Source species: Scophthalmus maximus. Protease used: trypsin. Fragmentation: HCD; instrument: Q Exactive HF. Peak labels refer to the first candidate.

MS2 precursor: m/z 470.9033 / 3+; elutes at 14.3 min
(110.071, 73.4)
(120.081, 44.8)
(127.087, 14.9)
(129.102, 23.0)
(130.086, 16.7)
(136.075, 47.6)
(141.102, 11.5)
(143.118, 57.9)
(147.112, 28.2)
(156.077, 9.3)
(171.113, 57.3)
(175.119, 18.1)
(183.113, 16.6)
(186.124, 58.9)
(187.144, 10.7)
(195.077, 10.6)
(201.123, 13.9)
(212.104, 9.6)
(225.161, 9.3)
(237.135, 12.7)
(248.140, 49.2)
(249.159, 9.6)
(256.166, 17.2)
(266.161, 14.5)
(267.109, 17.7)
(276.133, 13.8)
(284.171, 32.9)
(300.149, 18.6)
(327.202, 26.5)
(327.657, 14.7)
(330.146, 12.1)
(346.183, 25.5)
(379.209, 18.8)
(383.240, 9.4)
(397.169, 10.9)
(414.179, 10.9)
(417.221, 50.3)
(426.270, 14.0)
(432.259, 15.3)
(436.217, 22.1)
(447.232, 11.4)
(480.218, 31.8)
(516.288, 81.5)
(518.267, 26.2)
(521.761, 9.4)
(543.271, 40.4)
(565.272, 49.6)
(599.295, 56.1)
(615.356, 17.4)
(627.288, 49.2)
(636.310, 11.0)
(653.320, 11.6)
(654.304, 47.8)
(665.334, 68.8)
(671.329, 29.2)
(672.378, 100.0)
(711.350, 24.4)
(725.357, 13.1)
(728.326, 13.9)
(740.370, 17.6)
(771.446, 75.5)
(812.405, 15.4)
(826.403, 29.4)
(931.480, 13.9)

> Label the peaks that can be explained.
imm. H (110.071), imm. F (120.081), y1-H2O (129.102), y1-NH3 (130.086), y1 (147.112), a2 (186.124), y2-H2O (266.161), y2 (284.171), y5-NH3^2 (327.657), y3 (383.240), HEF internal (414.179), b4 (480.218), y8-H2O^2 (521.761), y4 (543.271), y9^2 (599.295), b5 (627.288), y5-NH3 (654.304), y5 (671.329), b6 (740.370), y7 (931.480)

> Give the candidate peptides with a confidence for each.
* NVHEFLQC(+57.02)VHK, firm, 99%
Looks chimeric with: AVVGVVAGGGR, charge 2, m/z 471.28; its peaks: b2 (171.113), y1 (175.119), b4 (327.202), y4 (346.183), y5 (417.221), b5 (426.270), y6 (516.288), y7 (615.356), y8 (672.378), y9 (771.446)